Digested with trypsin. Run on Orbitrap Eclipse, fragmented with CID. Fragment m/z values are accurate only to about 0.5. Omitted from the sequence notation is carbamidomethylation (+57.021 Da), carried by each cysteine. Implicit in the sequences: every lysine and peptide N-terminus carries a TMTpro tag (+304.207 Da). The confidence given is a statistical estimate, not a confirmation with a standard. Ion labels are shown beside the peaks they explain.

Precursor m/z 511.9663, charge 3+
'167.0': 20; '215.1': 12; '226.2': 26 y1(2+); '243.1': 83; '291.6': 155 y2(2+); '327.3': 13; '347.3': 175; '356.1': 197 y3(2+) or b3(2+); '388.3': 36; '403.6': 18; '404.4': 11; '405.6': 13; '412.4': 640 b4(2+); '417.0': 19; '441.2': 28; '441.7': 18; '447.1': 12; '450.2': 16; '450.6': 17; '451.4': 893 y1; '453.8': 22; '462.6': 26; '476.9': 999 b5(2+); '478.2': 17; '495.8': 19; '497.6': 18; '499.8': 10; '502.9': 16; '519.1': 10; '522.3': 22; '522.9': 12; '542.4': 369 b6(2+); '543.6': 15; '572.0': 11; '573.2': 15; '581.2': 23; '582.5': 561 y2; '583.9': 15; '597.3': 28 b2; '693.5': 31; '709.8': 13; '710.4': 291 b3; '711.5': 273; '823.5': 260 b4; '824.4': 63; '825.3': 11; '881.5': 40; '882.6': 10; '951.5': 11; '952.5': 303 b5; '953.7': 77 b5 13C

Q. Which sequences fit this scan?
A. EYLLEMK 99%

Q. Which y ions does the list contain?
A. y1 and y2.

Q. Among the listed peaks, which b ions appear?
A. b2, b3, b4, b5 and b6.

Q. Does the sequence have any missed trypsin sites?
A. No.